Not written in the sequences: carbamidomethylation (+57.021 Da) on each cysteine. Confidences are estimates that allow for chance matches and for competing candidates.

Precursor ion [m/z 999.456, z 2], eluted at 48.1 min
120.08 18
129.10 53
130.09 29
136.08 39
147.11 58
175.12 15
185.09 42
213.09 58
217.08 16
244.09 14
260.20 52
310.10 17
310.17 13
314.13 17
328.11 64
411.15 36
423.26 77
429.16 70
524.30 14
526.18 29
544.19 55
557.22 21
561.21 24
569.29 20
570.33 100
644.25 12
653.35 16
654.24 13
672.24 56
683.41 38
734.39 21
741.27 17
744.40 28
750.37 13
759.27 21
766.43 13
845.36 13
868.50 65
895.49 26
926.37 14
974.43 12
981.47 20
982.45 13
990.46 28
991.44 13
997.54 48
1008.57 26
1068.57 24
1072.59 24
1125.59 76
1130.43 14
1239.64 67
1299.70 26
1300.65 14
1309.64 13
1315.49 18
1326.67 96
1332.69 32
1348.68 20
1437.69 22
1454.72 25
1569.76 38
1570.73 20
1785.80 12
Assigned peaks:
| m/z | ion |
|---|---|
| 570.33 | y4+ |
| 1326.67 | y12+ |
| 423.26 | y3+ |
| 1125.59 | y10+ |
| 429.16 | b4+ |
| 1239.64 | y11+ |
| 868.50 | y7+ |
| 328.11 | b3+ |
| 213.09 | b2+ |
| 147.11 | y1+ |
| 672.24 | b6+ |
| 544.19 | b5+ |
| 129.10 | y1-H2O+ |
| 260.20 | y2+ |
| 997.54 | y8+ |
| 185.09 | a2+ |
| 136.08 | imm. Y |
| 1569.76 | y14+ |
| 683.41 | y5+ |
| 411.15 | b4-H2O+ |
| 526.18 | b5-H2O+ |
| 130.09 | y1-NH3+ |
| 990.46 | p-H2O++ |
| 1454.72 | y13+ |
| 1068.57 | y9+ |
| 1437.69 | y13-NH3+ |
| 759.27 | b7+ |
| 557.22 | int PDTDQ |
| 1315.49 | b13+ |
| 120.08 | imm. F |
| 314.13 | int PDT |
| 741.27 | b7-H2O+ |
| 310.10 | b3-H2O+ |
| 217.08 | int DT |
| 1130.43 | b11+ |
| 244.09 | int DQ |
| 1309.64 | y12-NH3+ |
| 654.24 | b6-H2O+ |
| 644.25 | a6+ |
Candidate: DPDTDQSNGAEGQIFYLK
Chance of being right: 0.99
Mods: none | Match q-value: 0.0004 | Neutral mass: 1996.897 Da

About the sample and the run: The enzyme used for digestion was trypsin. Fragmentation used: HCD.